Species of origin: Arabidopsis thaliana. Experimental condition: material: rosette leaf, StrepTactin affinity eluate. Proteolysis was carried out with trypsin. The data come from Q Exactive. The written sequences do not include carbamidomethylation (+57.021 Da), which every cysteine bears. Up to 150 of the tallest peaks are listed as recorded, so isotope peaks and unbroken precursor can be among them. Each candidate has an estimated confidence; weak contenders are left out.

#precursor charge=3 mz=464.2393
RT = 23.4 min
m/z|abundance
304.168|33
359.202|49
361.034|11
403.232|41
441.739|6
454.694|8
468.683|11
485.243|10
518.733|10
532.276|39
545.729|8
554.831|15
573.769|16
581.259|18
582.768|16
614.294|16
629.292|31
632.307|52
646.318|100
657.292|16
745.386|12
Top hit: GPSKDFINEVER
Assignment confidence: 90%
Runners-up: n/a
Molecular formula: C60H95N17O21
Calculated monoisotopic mass: 1389.6888 Da
Precursor neutral mass: 1389.696 Da
Fragment assignments: 403.232 [y3]; 485.243 [b5]; 532.276 [y4]; 614.294 [b6-H2O]; 629.292 [y5-NH3]; 632.307 [b6]; 646.318 [y5]; 745.386 [b7]